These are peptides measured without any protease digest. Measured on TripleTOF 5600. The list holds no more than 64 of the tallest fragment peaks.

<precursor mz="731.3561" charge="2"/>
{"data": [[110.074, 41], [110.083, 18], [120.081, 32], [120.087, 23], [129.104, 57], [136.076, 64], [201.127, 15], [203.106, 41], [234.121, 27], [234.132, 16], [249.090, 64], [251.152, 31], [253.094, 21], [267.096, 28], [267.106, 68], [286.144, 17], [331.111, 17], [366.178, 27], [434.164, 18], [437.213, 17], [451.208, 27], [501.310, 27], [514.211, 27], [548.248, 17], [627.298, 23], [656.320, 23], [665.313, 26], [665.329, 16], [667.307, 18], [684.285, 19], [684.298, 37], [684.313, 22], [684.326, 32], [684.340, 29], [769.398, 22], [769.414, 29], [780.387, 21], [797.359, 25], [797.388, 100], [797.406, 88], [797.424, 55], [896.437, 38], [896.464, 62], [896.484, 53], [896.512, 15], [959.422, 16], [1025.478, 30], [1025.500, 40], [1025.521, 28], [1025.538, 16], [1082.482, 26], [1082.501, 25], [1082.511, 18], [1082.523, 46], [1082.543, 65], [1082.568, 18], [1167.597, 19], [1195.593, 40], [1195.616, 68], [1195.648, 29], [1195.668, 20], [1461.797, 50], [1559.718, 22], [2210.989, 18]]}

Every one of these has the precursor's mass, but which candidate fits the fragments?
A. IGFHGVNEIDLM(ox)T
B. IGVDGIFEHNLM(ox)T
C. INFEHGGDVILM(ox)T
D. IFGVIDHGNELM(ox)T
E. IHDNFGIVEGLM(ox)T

Option E, IHDNFGIVEGLM(ox)T. For the b and y ions, the match counts are 3 for A, 3 for B, 3 for C, 3 for D and 12 for E.

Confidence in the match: 0.99
Interpreted peaks: imm. H = 110.074, imm. F = 120.081, y2-H2O = 249.090, b2 = 251.152, y2 = 267.096, b3 = 366.178, y4 = 437.213, y5-H2O = 548.248, b5 = 627.298, a6 = 656.320, y6 = 665.313, b6 = 684.313, a7 = 769.398, b7 = 797.388, b8 = 896.464, b9 = 1025.500, b10 = 1082.523, b11 = 1195.616